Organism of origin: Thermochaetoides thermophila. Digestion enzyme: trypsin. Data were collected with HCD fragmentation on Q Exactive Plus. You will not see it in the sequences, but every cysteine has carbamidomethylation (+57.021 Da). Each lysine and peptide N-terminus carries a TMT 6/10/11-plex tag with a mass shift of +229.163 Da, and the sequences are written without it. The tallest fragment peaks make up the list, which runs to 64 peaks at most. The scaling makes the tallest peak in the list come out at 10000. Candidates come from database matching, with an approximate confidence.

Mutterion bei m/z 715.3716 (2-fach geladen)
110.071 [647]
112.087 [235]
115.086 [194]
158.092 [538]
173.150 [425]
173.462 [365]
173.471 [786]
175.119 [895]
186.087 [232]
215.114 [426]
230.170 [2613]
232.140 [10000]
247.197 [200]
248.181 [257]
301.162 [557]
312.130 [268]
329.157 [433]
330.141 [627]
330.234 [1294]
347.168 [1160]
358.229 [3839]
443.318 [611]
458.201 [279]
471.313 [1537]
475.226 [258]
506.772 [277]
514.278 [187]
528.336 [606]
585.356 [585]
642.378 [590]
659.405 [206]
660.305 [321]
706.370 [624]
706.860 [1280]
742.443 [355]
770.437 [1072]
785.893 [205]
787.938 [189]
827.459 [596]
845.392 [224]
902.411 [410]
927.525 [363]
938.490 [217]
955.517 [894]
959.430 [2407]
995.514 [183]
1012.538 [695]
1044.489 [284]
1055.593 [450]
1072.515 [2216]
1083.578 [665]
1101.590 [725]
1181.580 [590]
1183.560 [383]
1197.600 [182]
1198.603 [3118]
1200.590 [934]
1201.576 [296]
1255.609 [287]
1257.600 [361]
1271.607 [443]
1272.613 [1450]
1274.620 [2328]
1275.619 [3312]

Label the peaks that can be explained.
| m/z | ion |
|---|---|
| 232.140 | y2 |
| 358.229 | b1 |
| 1198.603 | b11 |
| 230.170 | cleaved tag |
| 959.430 | y11 |
| 1072.515 | y12 |
| 471.313 | b2 |
| 330.234 | a1 |
| 706.860 | precursor-NH3++ |
| 347.168 | y3 |
| 770.437 | b6 |
| 175.119 | y1 |
| 955.517 | b8 |
| 1012.538 | b9 |
| 1083.578 | b10 |
| 330.141 | y3-NH3 |
| 706.370 | precursor-H2O++ |
| 443.318 | a2 |
| 528.336 | b3 |
| 827.459 | b7 |
| 642.378 | b5 |
| 1181.580 | b11-NH3 |
| 585.356 | b4 |
| 158.092 | y1-NH3 |
| 329.157 | y3-H2O |
| 215.114 | y2-NH3 |
| 902.411 | y10 |
| 927.525 | a8 |
| 742.443 | a6 |
| 660.305 | y7 |
| 458.201 | y5-NH3 |
| 475.226 | y5 |
| 112.087 | R-NH3 immonium |
| 186.087 | int GQ |
| 845.392 | y9 |
| 938.490 | b8-NH3 |
| 995.514 | b9-NH3 |

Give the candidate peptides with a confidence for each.
* QIGGGQGQGAN[Deamidated]GR [0.99]

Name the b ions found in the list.
b1, b2, b3, b4, b5, b6, b7, b8, b9, b10 and b11.

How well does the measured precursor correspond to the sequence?
Against the calculated m/z of 715.3709, the error is +1.0 ppm.